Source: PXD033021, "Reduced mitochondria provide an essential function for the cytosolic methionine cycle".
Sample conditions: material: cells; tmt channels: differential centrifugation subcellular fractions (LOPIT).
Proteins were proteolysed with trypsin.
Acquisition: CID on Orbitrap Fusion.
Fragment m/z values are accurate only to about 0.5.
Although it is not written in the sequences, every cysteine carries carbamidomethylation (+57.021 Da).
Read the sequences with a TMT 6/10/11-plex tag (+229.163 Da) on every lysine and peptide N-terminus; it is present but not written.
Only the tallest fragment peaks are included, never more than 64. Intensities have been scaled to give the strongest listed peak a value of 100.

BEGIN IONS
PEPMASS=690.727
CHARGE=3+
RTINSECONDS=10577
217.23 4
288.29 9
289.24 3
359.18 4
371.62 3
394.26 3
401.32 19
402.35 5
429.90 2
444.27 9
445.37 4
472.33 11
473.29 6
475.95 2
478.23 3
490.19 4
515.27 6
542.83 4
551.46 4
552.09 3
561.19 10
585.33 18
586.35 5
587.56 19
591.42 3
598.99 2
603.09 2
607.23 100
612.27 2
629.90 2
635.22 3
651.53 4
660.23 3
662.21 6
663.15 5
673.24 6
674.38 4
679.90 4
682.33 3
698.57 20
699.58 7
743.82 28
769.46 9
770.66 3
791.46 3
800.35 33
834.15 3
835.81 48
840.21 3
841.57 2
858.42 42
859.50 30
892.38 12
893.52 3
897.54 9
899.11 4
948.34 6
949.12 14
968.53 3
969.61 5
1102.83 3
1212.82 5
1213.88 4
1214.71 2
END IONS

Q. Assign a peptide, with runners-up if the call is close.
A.
  EMAEPAPFAQALIALIR, probability 99%

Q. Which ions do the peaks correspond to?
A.
mz,ion
607.23,y11++
835.81,b14++
858.42,b6+
800.35,b13++
859.50,b6+ isotope
743.82,b12++
698.57,y6+
587.56,b9++
401.32,y3+
585.33,y5+
892.38,b15++
472.33,y4+
561.19,b3+
897.54,y8+
288.29,y2+
769.46,y7+
699.58,y6+ isotope
586.35,y5+ isotope
402.35,y3+ isotope
1212.82,y11+
651.53,b10++
1213.88,y11+ isotope
490.19,b2+
359.18,b1+
968.53,y9+

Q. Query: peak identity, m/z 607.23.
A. For m/z 607.23, the assignment is y11++: the last 11 residues (PFAQALIALIR), charge 2+.

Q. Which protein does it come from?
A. F-actin-capping protein subunit alpha (PAPYR_4139, A0ABQ8UKL0), residues 213 to 229.

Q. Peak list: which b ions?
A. b1, b2, b3, b6, b9, b10, b12, b13, b14 and b15.

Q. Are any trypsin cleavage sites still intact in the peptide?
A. None present.